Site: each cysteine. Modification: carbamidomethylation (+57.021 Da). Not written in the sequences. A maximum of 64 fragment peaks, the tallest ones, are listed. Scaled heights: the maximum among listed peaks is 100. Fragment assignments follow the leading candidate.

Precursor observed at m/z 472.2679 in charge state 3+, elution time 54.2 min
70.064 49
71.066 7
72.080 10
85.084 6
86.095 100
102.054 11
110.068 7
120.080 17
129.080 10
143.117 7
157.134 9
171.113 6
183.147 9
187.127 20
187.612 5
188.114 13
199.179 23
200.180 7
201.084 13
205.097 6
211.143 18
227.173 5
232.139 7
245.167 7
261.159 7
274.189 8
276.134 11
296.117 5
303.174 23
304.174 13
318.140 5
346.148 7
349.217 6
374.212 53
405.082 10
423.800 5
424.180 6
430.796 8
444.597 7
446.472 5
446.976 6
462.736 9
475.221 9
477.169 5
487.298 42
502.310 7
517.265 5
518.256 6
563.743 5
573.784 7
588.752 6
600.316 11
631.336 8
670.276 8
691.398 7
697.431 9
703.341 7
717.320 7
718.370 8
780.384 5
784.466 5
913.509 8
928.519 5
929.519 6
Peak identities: 70.064 [imm P] | 71.066 [imm P 13C] | 86.095 [imm L/I] | 102.054 [imm E] | 120.080 [imm F] | 183.147 [PL-CO internal] | 187.612 [y4++] | 199.179 [a2+] | 201.084 [AE internal] | 205.097 [FG internal] | 211.143 [PL internal] | 227.173 [b2+] | 232.139 [y2+] | 261.159 [LF internal] | 276.134 [FGA internal] | 303.174 [y3+] | 349.217 [y7++] | 374.212 [y4+] | 487.298 [y5+] | 502.310 [b5+] | 631.336 [b6+] | 697.431 [y7+] | 718.370 [b7+] | 784.466 [y8+] | 913.509 [y9+] | 928.519 [b9+]
Peptide: LLFGAESPLLAAGR
Confidence: weak, 50%
Other candidates: LIFGAESPLLAAGR (weak, 50%)
These differ only by I and L, which have the same mass.

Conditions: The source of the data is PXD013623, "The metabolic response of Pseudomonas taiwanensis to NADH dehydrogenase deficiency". The analysed material came from Pseudomonas taiwanensis. The digestion used trypsin. Which instrument? 6550 iFunnel Q-TOF LC/MS.